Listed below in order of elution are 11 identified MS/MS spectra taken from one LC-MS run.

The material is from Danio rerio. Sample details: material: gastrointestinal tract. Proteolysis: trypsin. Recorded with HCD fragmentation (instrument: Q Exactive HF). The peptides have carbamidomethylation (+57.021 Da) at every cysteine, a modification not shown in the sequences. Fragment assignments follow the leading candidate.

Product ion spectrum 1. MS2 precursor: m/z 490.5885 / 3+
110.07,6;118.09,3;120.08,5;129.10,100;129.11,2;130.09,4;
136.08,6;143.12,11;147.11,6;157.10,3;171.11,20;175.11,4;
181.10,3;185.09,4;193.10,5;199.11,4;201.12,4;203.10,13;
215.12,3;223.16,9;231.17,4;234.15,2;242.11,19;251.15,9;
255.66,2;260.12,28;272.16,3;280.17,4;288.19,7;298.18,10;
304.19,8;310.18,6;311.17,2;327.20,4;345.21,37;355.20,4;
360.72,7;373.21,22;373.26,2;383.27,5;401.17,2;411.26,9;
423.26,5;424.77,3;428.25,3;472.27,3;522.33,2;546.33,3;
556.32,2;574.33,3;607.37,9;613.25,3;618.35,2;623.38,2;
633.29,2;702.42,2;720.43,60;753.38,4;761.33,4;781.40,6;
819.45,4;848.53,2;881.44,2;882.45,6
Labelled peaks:
| m/z | ion |
|---|---|
| 373.26 | y3 |
| 255.66 | y4^2 |
| 607.37 | y5 |
| 304.19 | y5^2 |
| 819.45 | y7 |
| 251.15 | b2 |
| 223.16 | a2 |
| 110.07 | Imm-H |
Possible peptides:
  HLPSSEPDPHVVR - high
Residues the ladder does not order: H1-L2, P3-E6, P7-D8, V11-R13

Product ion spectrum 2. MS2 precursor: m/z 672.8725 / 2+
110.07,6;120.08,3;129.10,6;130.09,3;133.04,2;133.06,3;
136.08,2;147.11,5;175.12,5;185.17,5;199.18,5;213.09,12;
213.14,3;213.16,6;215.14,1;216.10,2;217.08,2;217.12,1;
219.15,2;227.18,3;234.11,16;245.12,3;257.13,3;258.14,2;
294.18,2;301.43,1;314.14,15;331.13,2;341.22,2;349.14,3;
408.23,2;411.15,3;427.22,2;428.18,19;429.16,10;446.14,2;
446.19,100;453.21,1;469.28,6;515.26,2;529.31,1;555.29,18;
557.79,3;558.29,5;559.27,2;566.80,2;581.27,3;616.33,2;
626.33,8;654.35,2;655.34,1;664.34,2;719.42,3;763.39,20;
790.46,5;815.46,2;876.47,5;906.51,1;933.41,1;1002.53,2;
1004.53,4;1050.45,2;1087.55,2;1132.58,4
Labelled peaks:
| m/z | ion |
|---|---|
| 175.12 | y1 |
| 555.29 | y5 |
| 626.33 | y6 |
| 763.39 | y7 |
| 876.47 | y8 |
| 1004.53 | y9 |
| 1132.58 | y10 |
| 566.80 | y10^2 |
| 616.33 | y11^2 |
| 213.16 | b2 |
| 341.22 | b3 |
| 469.28 | b4 |
| 719.42 | b6 |
| 790.46 | b7 |
| 557.79 | y10-H2O^2 |
| 558.29 | y10-NH3^2 |
| 185.17 | a2 |
| 110.07 | Imm-H |
Possible peptides:
  LVQQIHAPPGER - very high
Residues the ladder does not order: P8-E11

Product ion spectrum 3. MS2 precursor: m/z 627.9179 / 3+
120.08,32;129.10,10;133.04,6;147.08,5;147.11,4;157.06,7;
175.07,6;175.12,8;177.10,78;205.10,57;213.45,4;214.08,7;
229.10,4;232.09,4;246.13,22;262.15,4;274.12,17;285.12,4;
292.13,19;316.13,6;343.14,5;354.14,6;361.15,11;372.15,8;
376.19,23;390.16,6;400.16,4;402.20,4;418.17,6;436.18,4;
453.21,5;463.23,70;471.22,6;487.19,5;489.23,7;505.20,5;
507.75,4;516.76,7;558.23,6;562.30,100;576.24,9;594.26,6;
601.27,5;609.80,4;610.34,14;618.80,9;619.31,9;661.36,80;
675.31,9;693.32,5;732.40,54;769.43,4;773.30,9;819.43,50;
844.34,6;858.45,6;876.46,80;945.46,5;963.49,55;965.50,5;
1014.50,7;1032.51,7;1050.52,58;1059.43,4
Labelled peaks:
| m/z | ion |
|---|---|
| 175.12 | y1 |
| 773.30 | y6 |
| 844.34 | y7 |
| 1059.43 | y9 |
| 274.12 | b2 |
| 133.04 | a1 |
| 246.13 | a2 |
| 120.08 | Imm-F |
Possible peptides:
  CLNCQFNTAGDHCER - high
Residues the ladder does not order: C1-L2, N3-F6, N7-T8, G10-E14

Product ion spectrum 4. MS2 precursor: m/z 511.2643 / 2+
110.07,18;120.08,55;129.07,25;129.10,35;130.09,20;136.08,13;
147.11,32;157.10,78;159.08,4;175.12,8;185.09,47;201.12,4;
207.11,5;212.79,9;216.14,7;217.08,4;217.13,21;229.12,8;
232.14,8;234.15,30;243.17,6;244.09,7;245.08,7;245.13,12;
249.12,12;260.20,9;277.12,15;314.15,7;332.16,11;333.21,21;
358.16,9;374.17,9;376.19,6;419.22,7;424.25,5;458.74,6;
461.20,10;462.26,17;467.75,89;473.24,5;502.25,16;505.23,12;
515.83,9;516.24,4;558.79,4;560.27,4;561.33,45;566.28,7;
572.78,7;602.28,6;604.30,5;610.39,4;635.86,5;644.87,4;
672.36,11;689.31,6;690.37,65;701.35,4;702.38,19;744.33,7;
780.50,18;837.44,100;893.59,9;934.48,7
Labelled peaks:
| m/z | ion |
|---|---|
| 147.11 | y1 |
| 234.15 | y2 |
| 333.21 | y3 |
| 462.26 | y4 |
| 561.33 | y5 |
| 690.37 | y6 |
| 837.44 | y7 |
| 419.22 | y7^2 |
| 934.48 | y8 |
| 467.75 | y8^2 |
| 185.09 | b2 |
| 332.16 | b3 |
| 461.20 | b4 |
| 560.27 | b5 |
| 689.31 | b6 |
| 129.10 | y1-H2O |
| 130.09 | y1-NH3 |
| 216.14 | y2-H2O |
| 672.36 | y6-H2O |
| 458.74 | y8-H2O^2 |
| 314.15 | b3-H2O |
| 157.10 | a2 |
| 201.12 | internal EV-CO |
| 217.13 | internal PF-CO |
| 229.12 | internal EV |
| 245.13 | internal PF |
| 249.12 | internal FE-CO |
| 277.12 | internal FE |
| 358.16 | internal EVE |
| 374.17 | internal PFE |
| 376.19 | internal FEV |
| 473.24 | internal PFEV |
| 505.23 | internal FEVE |
| 602.28 | internal PFEVE |
| 701.35 | internal PFEVEV |
| 120.08 | Imm-F |
Possible peptides:
  SPFEVEVSK - very high
Residues the ladder does not order: none

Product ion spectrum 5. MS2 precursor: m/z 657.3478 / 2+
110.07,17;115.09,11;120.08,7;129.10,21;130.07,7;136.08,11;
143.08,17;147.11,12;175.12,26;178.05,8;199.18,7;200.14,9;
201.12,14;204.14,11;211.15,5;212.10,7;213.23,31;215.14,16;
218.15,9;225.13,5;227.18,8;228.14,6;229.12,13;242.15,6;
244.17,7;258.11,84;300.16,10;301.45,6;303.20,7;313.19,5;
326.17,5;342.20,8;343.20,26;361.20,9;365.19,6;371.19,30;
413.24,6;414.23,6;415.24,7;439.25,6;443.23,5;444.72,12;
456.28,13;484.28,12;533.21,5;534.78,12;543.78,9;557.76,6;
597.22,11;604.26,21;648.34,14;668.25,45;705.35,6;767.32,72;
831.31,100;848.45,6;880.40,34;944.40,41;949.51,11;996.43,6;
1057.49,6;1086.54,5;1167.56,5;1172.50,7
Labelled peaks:
| m/z | ion |
|---|---|
| 147.11 | y1 |
| 204.14 | y2 |
| 303.20 | y3 |
| 648.34 | y6 |
| 848.45 | y8 |
| 949.51 | y9 |
| 543.78 | y10^2 |
| 228.14 | b2 |
| 365.19 | b3 |
| 129.10 | y1-H2O |
| 534.78 | y10-H2O^2 |
| 200.14 | a2 |
| 110.07 | Imm-H |
Possible peptides:
  NLHTSIVMDVGK - high
Residues the ladder does not order: N1-L2, S5-I6, V7-D9

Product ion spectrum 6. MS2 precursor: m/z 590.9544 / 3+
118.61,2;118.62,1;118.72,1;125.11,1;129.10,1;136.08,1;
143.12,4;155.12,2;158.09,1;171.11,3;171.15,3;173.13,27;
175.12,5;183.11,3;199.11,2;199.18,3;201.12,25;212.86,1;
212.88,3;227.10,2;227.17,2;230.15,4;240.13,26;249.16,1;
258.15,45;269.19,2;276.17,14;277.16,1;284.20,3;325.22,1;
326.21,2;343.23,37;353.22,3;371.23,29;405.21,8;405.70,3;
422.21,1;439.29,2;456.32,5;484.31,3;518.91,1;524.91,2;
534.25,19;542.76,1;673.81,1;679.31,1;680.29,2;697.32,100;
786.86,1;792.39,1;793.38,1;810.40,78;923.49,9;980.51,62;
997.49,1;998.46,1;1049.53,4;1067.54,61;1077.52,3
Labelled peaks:
| m/z | ion |
|---|---|
| 422.21 | y7^2 |
| 997.49 | y9 |
| 542.76 | y10^2 |
| 673.81 | y12^2 |
| 786.86 | y14^2 |
| 524.91 | y14^3 |
| 129.10 | y1-H2O |
| 534.25 | y10-NH3^2 |
| 171.15 | a2 |
Possible peptides:
  VVPEFDSPGHTQSWGK - high
Residues the ladder does not order: P3-E4, F5-D6, P8-G9, H10-K16
Likely co-fragmented peptide: ISGLIYEETR, 2+, precursor 590.81. Ions: y1 175.12, b2 201.12, b3 258.15, y2 276.17, b4 371.23, y3 405.21, b5 484.31, y5 697.32, y6 810.40, y7 923.49, y8 980.51, y9 1067.54

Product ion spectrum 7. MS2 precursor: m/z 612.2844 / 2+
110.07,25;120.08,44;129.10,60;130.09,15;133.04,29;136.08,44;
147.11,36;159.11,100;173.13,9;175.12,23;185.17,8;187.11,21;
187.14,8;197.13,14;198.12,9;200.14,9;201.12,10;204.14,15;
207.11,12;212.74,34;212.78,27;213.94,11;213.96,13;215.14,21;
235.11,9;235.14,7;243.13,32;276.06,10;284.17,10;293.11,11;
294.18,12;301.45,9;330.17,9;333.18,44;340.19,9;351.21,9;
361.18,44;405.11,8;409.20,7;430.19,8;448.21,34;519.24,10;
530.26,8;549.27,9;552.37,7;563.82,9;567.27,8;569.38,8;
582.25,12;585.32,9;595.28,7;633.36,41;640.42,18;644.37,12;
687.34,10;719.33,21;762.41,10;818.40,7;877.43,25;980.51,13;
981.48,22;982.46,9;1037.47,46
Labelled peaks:
| m/z | ion |
|---|---|
| 147.11 | y1 |
| 294.18 | y2 |
| 633.36 | y5 |
| 762.41 | y6 |
| 877.43 | y7 |
| 1037.47 | y8 |
| 519.24 | y8^2 |
| 187.11 | b2 |
| 129.10 | y1-H2O |
| 130.09 | y1-NH3 |
| 159.11 | a2 |
| 340.19 | internal PEI |
| 405.11 | internal CDE |
| 120.08 | Imm-F |
| 133.04 | Imm-C(cam) |
Possible peptides:
  SVCDEPEIFK - very high
Residues the ladder does not order: S1-V2, P6-I8

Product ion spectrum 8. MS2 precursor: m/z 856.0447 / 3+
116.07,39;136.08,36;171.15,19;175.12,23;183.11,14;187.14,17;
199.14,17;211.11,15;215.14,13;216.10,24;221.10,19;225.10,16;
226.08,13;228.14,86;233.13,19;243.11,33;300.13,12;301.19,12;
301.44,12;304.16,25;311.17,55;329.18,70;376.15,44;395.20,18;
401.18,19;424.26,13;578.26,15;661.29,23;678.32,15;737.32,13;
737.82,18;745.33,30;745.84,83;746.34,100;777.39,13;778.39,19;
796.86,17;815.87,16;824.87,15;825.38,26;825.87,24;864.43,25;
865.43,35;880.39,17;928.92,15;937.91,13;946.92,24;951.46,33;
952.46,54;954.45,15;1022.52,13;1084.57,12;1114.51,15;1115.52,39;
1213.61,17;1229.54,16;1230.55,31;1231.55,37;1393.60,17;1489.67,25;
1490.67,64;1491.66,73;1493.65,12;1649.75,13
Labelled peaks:
| m/z | ion |
|---|---|
| 116.07 | y1 |
| 225.10 | b2 |
| 395.20 | b4 |
| 1231.55 | b12 |
| 737.82 | b14^2 |
| 815.87 | b15^2 |
| 928.92 | b17^2 |
Possible peptides:
  SHGIGTEAFTETDQRPELCSSM[+15.9949]P - high
Residues the ladder does not order: S1-H2, G3-I4, G5-T12, D13-Q14, P16-E17, L18-M22

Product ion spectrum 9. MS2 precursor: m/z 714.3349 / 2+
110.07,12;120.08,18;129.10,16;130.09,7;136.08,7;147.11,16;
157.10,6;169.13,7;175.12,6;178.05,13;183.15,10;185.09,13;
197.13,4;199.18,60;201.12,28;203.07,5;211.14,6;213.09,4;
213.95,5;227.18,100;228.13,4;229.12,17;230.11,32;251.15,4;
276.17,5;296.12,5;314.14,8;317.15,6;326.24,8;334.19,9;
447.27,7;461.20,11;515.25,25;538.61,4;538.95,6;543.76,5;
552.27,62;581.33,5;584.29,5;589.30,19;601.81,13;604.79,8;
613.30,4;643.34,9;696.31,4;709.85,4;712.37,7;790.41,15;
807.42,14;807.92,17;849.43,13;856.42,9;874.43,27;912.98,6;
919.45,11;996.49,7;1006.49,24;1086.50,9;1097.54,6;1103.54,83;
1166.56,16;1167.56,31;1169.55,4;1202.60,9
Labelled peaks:
| m/z | ion |
|---|---|
| 147.11 | y1 |
| 581.33 | y5 |
| 712.37 | y6 |
| 849.43 | y7 |
| 996.49 | y8 |
| 1097.54 | y9 |
| 613.30 | y10^2 |
| 203.07 | b2 |
| 129.10 | y1-H2O |
| 130.09 | y1-NH3 |
| 604.79 | y10-NH3^2 |
| 110.07 | Imm-H |
| 120.08 | Imm-F |
Possible peptides:
  SDQTFHMFSSLK - high
Residues the ladder does not order: S1-D2, F8-L11

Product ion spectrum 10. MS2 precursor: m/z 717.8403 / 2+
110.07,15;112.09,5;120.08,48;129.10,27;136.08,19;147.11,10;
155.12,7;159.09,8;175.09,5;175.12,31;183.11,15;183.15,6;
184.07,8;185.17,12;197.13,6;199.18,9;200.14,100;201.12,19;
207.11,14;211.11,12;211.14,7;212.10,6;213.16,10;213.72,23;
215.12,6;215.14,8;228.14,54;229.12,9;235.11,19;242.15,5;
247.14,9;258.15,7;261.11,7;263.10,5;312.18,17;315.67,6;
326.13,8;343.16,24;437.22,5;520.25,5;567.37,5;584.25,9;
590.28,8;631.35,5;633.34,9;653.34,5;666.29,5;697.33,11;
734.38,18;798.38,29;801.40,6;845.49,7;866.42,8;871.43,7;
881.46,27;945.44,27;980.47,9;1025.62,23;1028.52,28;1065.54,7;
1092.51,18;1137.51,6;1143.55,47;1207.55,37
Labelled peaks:
| m/z | ion |
|---|---|
| 175.12 | y1 |
| 437.22 | y3 |
| 584.25 | y4 |
| 697.33 | y5 |
| 798.38 | y6 |
| 945.44 | y7 |
| 1092.51 | y8 |
| 1207.55 | y9 |
| 228.14 | b2 |
| 343.16 | b3 |
| 520.25 | y4-CH4SO |
| 633.34 | y5-CH4SO |
| 734.38 | y6-CH4SO |
| 881.46 | y7-CH4SO |
| 1028.52 | y8-CH4SO |
| 1143.55 | y9-CH4SO |
| 211.11 | b2-NH3 |
| 326.13 | b3-NH3 |
| 980.47 | b8-H2O |
| 200.14 | a2 |
| 197.13 | internal TL-H2O |
| 201.12 | internal LD-CO |
| 215.14 | internal TL |
| 229.12 | internal LD |
| 235.11 | internal DF-CO |
| 263.10 | internal DF |
| 112.09 | Imm-R-NH3 |
| 120.08 | Imm-F |
Possible peptides:
  NLDFFTLM[+15.9949]FDR - very high
Residues the ladder does not order: N1-L2, F9-D10

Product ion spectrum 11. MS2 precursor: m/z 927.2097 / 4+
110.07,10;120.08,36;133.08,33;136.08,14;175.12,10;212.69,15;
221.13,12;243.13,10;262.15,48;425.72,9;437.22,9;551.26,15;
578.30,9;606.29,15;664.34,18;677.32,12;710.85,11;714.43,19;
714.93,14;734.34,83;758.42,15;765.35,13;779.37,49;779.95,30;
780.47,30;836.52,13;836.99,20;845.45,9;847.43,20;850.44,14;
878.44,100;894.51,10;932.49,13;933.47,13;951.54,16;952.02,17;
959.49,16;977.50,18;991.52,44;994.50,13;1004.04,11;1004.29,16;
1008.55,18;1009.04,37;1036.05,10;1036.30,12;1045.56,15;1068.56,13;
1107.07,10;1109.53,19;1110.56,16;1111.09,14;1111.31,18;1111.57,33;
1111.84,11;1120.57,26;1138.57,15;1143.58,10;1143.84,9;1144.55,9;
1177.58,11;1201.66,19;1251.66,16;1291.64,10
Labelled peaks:
| m/z | ion |
|---|---|
| 175.12 | y1 |
| 262.15 | y2 |
| 606.29 | y5 |
| 677.32 | y6 |
| 734.34 | y7 |
| 847.43 | y8 |
| 994.50 | y9 |
| 1109.53 | y10 |
| 578.30 | b5-H2O |
| 221.13 | a2 |
| 437.22 | internal HADL |
| 110.07 | Imm-H |
| 120.08 | Imm-F |
| 136.08 | Imm-Y |
Possible peptides:
  TFSFLPEYLSSSLNLYHADLQAVDFIGASEQSR - high
Residues the ladder does not order: T1-V23, S29-Q31